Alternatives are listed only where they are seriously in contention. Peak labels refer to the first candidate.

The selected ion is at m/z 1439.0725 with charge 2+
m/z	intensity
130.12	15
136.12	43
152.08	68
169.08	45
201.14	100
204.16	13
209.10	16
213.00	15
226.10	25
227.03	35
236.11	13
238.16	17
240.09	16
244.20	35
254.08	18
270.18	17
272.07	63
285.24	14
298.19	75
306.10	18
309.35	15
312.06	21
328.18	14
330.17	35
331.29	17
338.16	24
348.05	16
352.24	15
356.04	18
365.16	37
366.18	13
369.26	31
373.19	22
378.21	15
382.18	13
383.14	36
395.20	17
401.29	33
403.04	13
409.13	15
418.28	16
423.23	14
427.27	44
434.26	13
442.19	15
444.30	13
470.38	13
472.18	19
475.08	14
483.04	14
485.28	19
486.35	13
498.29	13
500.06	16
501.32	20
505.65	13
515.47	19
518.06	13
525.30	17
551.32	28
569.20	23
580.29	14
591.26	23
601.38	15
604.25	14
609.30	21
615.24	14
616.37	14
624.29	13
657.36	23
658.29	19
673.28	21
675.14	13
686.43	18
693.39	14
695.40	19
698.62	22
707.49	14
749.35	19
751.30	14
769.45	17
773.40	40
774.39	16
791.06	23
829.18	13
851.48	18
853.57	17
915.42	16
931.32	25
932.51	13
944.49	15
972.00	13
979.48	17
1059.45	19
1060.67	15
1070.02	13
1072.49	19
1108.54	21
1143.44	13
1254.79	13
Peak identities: -
Proposed peptides: no peptide assigned
Neutral mass: 2876.130 Da

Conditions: Species sampled: Mus musculus. The mass spectrometer used for acquisition was Orbitrap Fusion Lumos. The fragment scans are low resolution (about ±0.5 m/z).